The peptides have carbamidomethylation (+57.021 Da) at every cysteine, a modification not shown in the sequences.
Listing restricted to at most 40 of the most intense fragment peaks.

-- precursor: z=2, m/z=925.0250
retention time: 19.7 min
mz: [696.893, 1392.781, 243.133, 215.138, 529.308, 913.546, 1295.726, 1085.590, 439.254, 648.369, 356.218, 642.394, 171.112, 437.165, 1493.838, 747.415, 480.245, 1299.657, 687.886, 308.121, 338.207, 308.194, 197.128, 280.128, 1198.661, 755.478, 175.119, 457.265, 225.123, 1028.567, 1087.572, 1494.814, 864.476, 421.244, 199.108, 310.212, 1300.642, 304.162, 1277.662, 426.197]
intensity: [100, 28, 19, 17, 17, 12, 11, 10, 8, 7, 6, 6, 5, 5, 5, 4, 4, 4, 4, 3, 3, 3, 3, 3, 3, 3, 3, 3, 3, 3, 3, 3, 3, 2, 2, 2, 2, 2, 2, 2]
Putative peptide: ELITPPLGDGTILPGVTR [0.99]
Modified residues: none; Elemental formula: C83H141N21O26; Calculated mass: 1848.0357 Da; Precursor error: -0.1 ppm; Intensity explained: 88%; Bonds covered: 12 of 17; Protein match: Branched-chain-amino-acid aminotransferase (bcaA, Q54N47); Location: 264-281; Species: Dictyostelium discoideum; Order not fixed by the main ion series: E1-L2, G10-T11, P14-T17
Peak assignments: 175.119 is y1, 529.308 is y5, 642.394 is y6, 755.478 is y7, 913.546 is y9, 1028.567 is y10, 1085.590 is y11, 1198.661 is y12, 1295.726 is y13, 648.369 is y13++, 1392.781 is y14, 696.893 is y14++, 1493.838 is y15, 747.415 is y15++, 243.133 is b2, 356.218 is b3, 457.265 is b4, 687.886 is y14-H2O++, 225.123 is b2-H2O, 338.207 is b3-H2O, 439.254 is b4-H2O, 215.138 is a2, 171.112 is internal LG, 199.108 is internal TP, 308.194 is internal PPL, 480.245 is internal PPLGD

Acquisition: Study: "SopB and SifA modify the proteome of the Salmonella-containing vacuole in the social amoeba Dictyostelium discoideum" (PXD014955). The study covers Dictyostelium discoideum and Salmonella enterica subsp. enterica serovar Typhimurium str. 14028S. Conditions of this sample: fraction: gel slice 7. The protein sample was treated with trypsin for digestion. Run on Q Exactive, fragmented with HCD.